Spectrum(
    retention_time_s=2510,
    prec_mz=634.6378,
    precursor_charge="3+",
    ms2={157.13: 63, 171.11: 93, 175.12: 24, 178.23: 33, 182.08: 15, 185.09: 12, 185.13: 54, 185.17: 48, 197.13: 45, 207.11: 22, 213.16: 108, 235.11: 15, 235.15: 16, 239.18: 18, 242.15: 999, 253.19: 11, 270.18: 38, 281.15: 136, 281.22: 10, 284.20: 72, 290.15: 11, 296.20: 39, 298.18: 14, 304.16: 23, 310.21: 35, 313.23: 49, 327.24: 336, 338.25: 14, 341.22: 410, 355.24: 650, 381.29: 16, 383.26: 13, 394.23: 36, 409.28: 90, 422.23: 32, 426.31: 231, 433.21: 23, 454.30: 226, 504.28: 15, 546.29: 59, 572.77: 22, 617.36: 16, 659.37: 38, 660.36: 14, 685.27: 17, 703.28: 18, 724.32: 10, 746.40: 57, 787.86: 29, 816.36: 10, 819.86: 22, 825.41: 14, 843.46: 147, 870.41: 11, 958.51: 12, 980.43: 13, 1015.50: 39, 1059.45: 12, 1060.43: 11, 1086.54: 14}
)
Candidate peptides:
1. YATYGM(ox)LAGDPSILEER: high, 90%
PTMs: oxidation on M6; Molecular formula: C83H128N20O29S; Mass error: +2.0 ppm; Cleavages seen: 11 of 16; Precursor neutral mass: 1900.892 Da; Order not shown by the fragments: Y1-A2, T3-M6, G9-D10
Ions assigned:
ion	m/z
y7	843.46
y4	546.29
y6	746.40
y9	1015.50
y5	659.37
y7++	422.23
y1	175.12
y3	433.21
y2	304.16
a2	207.11
b6	703.28
b6-H2O	685.27
b2	235.11
y10	1086.54
b10	1059.45
b7	816.36

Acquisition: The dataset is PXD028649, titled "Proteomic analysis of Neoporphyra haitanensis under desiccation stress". The sample comes from Pyropia haitanensis. Sample conditions: material: thalli; treatment: desiccation to 5% relative water content. The peptides result from digestion with trypsin. Instrument used: Orbitrap Fusion Lumos. Fragmentation used: HCD.